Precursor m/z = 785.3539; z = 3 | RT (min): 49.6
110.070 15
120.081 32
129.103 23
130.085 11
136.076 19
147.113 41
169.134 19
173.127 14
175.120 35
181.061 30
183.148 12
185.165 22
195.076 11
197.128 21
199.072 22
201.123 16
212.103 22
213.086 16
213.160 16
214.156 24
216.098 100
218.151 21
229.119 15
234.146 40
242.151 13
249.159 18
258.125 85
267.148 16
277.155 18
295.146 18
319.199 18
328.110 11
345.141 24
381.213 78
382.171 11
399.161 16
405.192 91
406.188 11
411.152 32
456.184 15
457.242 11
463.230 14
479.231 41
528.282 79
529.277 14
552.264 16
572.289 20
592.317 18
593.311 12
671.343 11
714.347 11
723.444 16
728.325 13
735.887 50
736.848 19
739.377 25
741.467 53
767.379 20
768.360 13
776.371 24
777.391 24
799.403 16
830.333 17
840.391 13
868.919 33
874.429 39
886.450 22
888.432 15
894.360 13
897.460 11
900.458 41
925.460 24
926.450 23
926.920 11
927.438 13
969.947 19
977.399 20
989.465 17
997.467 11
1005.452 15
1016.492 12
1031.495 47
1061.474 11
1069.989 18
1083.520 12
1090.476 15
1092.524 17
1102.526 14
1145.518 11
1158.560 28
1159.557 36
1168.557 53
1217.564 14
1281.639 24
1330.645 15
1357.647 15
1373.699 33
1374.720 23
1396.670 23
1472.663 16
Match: SQEASDGPWDLHMTQVSYFR (confident, 99%)
Calculated mass: 2353.0433 Da | Error: -1.5 ppm | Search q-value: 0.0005 | Source protein: Endothelial protein C receptor (PROCR, Q28105) | Organism: Bos taurus | Precursor neutral mass: 2353.040 Da
Interpreted peaks:
- imm. H, 110.070
- imm. F, 120.081
- imm. Y, 136.076
- y1, 175.120
- b2-NH3, 199.072
- b2, 216.098
- b3-NH3, 328.110
- b3, 345.141
- y4, 572.289
- y5, 671.343
- y6, 799.403
- y13++, 840.391
- y14++, 868.919
- y7, 900.458
- y16++, 969.947
- y17++, 1005.452
- y8, 1031.495
- y18-NH3++, 1061.474
- y18++, 1069.989
- b19++, 1090.476
- y9, 1168.557
- y10, 1281.639
- y11, 1396.670

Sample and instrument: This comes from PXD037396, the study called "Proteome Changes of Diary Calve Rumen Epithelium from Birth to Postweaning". Organism(s): Bos taurus. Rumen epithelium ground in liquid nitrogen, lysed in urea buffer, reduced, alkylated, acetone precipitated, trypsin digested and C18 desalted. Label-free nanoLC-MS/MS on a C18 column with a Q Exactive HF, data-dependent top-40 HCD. Experimental condition: strain: Holstein; material: rumen epithelium. Enzyme: trypsin. Note that the data were acquired on Q Exactive HF with HCD fragmentation.